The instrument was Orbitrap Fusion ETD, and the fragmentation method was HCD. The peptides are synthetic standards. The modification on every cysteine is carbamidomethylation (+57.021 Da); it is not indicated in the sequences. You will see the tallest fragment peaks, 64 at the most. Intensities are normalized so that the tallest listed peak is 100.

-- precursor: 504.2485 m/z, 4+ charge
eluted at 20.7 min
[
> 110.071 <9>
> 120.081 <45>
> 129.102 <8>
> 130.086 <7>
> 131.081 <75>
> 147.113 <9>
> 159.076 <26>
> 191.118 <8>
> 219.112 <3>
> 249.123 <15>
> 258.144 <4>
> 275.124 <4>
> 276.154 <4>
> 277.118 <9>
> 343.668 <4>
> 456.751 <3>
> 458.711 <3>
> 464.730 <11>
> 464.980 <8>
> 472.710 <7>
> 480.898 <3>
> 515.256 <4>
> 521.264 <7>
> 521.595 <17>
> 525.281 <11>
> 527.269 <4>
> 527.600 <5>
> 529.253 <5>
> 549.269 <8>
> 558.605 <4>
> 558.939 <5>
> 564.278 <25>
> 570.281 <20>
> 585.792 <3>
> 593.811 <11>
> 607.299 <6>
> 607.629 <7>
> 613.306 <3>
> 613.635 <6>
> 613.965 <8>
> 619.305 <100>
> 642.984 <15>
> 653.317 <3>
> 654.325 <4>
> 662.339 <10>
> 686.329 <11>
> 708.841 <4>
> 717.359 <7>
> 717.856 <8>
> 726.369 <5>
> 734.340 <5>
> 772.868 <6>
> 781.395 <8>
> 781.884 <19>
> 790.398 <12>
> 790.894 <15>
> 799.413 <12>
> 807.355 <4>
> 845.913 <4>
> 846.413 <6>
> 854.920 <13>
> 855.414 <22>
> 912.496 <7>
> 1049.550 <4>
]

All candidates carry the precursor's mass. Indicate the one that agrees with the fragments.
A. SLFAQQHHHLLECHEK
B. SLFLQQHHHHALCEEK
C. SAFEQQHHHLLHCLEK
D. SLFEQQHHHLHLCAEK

C, i.e. SAFEQQHHHLLHCLEK. b and y ions matched: 5 for A, 3 for B, 20 for C and 3 for D.

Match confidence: almost certain, 99%
Peak labels: Imm-H (110.071); Imm-F (120.081); y1-H2O (129.102); y1-NH3 (130.086); a2 (131.081); y1 (147.113); b2 (159.076); int. AF-CO (191.118); int. AF (219.112); int. FE-CO (249.123); y2-H2O (258.144); int. HH (275.124); y2 (276.154); int. FE (277.118); y5++ (343.668); y7++ (456.751); y14++++ (464.730); y14++++ isotope (464.980); y8++ (525.281); y12+++ (527.269); y12+++ isotope (527.600); y4 (549.269); y13+++ (570.281); y9++ (593.811); y14+++ (619.305); y15+++ (642.984); y10++ (662.339); y5 (686.329); y11-H2O++ (717.359); y11-NH3++ (717.856); y11++ (726.369); y6-H2O (781.395); y12-NH3++ (781.884); y12++ (790.398); y12++ isotope (790.894); y6 (799.413); y13-H2O++ (845.913); y13-NH3++ (846.413); y13++ (854.920); y13++ isotope (855.414); y7 (912.496); y8 (1049.550)